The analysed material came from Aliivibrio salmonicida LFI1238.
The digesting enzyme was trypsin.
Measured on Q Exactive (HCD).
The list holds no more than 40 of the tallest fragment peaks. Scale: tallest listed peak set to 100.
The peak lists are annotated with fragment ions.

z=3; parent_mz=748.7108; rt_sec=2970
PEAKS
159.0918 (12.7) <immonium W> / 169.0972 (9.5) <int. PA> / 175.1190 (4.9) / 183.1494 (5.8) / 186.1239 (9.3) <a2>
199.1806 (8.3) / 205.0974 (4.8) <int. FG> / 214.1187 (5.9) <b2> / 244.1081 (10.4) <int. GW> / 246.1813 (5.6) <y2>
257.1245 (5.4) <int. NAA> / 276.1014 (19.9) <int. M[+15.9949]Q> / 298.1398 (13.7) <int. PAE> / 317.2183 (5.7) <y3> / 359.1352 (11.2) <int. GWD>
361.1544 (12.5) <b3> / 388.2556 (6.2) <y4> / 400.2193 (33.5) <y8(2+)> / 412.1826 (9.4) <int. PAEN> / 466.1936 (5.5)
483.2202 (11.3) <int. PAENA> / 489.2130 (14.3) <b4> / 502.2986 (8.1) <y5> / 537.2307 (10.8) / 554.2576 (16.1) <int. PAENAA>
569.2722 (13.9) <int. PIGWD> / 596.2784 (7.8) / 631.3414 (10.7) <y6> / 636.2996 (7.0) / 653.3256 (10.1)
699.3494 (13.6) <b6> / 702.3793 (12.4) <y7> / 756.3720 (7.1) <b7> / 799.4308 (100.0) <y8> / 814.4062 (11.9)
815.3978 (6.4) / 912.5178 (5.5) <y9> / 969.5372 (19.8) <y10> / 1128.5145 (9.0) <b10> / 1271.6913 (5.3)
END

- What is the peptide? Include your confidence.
  NVM[+15.9949]QPIGWDAFGLPAENAAVK (99%)

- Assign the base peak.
  m/z 799.4308 is identified as y8, representing the last 8 residues (PAENAAVK), charge 1+.

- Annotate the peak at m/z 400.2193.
  The identity of the m/z 400.2193 peak is y8(2+): the last 8 residues (PAENAAVK), charge 2+.